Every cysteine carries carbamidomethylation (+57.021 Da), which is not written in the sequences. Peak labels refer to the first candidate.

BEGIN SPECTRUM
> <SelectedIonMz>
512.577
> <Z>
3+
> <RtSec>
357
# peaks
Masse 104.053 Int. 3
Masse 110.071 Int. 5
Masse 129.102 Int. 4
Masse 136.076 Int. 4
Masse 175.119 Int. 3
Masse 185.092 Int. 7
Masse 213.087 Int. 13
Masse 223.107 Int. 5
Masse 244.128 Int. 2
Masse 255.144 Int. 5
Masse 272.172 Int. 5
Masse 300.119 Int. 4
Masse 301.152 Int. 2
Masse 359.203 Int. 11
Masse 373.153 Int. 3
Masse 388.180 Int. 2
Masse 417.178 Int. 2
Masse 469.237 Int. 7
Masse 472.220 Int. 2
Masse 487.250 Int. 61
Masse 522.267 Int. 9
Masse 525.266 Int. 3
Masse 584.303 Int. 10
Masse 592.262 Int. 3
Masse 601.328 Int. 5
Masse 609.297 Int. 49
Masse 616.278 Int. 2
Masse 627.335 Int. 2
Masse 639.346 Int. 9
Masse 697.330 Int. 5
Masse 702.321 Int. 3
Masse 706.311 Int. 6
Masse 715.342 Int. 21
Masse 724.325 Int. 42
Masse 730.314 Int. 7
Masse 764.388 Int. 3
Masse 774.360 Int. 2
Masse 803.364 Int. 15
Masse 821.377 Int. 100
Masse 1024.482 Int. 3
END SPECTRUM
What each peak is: 104.053 -> M immonium, 136.076 -> Y immonium, 175.119 -> y1, 185.092 -> SP internal, 213.087 -> PD internal, 244.128 -> b2, 255.144 -> y2-NH3, 272.172 -> y2, 300.119 -> PDS internal, 359.203 -> y3, 373.153 -> SGPM internal, 469.237 -> b5-H2O, 487.250 -> b5, 522.267 -> y4, 584.303 -> b6, 609.297 -> y5, 697.330 -> b7-H2O, 706.311 -> y6-H2O, 715.342 -> b7, 724.325 -> y6, 803.364 -> y7-H2O, 821.377 -> y7
Candidates: {"KDVSGPMPDSYSPR": "secure, 99%"}
Mods: none
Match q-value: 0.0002
Neutral mass: 1534.709 Da
Stretches of unproven order: K1-D2, V3-G5

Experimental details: Digested with trypsin. MS used: Orbitrap Fusion Lumos.